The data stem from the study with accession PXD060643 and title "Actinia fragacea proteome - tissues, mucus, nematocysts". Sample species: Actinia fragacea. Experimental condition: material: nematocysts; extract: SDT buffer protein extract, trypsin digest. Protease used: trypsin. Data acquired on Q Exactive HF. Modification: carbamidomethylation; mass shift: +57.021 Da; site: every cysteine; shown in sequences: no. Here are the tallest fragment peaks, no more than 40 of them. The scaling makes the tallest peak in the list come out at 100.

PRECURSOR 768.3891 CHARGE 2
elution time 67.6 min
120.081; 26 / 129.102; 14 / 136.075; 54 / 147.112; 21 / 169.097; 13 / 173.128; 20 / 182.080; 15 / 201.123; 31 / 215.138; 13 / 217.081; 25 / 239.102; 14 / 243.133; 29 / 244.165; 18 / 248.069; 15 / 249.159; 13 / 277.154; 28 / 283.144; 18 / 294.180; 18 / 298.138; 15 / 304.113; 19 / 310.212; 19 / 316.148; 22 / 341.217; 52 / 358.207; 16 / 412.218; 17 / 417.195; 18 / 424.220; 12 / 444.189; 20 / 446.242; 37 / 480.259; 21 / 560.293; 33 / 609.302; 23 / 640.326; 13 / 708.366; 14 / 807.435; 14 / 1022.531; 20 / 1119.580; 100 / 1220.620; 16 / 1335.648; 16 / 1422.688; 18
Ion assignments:
ion	m/z
y1 +K	147.11
y2 +F	294.18
y3 +W	480.26
y4 +E	609.30
y5 +V	708.37
y6 +V	807.44
y8 +SQ	1022.53
y9 +P	1119.58
y9^2	560.29
y10 +T	1220.62
y11 +D	1335.65
y12 +S	1422.69
b2 +IS	201.12
b3 +D	316.15
b4 +T	417.20
y1-H2O	129.10
y2-NH3	277.15
b3-H2O	298.14
a2	173.13
internal-DT	217.08
internal-SDT	304.11
internal-PSQV	412.22
internal-PSQVVE	640.33
Imm-F	120.08
Putative peptide: ISDTPSQVVEWFK (confident, 99%)
Modifications: none; Mass error: -2.0 ppm; Share of listed intensity explained: 61%; Cleavages seen: 11 of 12; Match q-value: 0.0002; Neutral mass: 1534.764 Da